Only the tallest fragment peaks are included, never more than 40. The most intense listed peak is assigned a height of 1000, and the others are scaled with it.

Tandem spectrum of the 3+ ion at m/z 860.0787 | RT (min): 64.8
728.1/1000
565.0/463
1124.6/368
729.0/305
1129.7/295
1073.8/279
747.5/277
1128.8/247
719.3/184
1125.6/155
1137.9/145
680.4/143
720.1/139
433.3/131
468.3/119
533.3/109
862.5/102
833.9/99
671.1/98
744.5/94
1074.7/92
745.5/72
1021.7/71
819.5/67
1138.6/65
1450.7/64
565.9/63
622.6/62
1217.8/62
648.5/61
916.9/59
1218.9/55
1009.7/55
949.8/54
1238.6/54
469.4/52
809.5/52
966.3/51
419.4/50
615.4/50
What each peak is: {"y4": 533.3, "y5": 680.4, "y8(2+)": 565.0, "y9(2+)": 622.6, "y10(2+)": 671.1, "y11(2+)": 728.1, "y15(2+)": 966.3, "y17(2+)": 1073.8, "b1": 433.3, "b3": 648.5, "b4": 747.5, "b5": 862.5, "b6": 1009.7, "b7": 1124.6, "b8": 1238.6, "b10": 1450.7, "y6-NH3": 819.5, "y8 or b16(2+)": 1128.8, "b7 isotope": 1125.6}
Putative peptide: [+304.2054]-QSQVDFDNPDYERFPNFR
Posterior probability: 0.99
Also possible: none
Elemental formula: C108[13C]7H164N31[15N]O36
Cleavages seen: 11 of 17
Neutral mass: 2577.214 Da
Order not shown by the fragments: S2-Q3, Y11-R13, P15-R18

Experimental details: Origin (species): Rattus rattus. Sample details: material: INS-1E insulinoma cells; strain: INS-1E. Protease for the digest: trypsin. Which instrument and fragmentation? LTQ Orbitrap Velos and CID. Fragment tolerance: 0.5 m/z.